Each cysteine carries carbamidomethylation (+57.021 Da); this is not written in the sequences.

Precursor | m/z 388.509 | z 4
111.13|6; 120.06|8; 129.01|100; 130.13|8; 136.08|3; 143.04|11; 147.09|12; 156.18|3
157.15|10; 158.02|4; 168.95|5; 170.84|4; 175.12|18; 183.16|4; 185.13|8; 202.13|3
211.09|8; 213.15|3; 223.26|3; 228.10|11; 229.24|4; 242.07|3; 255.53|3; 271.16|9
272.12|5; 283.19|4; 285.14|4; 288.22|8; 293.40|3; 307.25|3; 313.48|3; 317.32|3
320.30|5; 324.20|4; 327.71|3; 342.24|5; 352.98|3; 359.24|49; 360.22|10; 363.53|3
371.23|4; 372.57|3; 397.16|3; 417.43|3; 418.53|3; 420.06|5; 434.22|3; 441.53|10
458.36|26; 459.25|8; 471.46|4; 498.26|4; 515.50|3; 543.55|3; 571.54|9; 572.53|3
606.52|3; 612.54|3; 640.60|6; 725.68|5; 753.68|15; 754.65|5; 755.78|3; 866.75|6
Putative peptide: VKPGKFPLLLVALR
Probability correct: 0.99
Mods: none; Explained intensity: 37%; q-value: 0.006; Observed mass: 1550.007 Da; Residues whose order the peaks leave open: V1-K2, P3-L9
Annotation:
359.24	y3
458.36	y4
175.12	y1
228.10	b2
360.22	y3 isotope
157.15	y1-18
271.16	y2-17
571.54	y5
120.06	imm. F
288.22	y2
459.25	y4 isotope
211.09	b2-17
342.24	y3-17
307.25	b3-18
572.53	y5 isotope

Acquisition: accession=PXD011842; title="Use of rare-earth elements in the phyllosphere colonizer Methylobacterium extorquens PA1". The sample material stems from Methylorubrum extorquens PA1. Sample conditions: strain: PA1; material: bacterial cells. Protease used: trypsin. Instrument and fragmentation method: Orbitrap Fusion, HCD. Fragment m/z values are accurate only to about 0.5.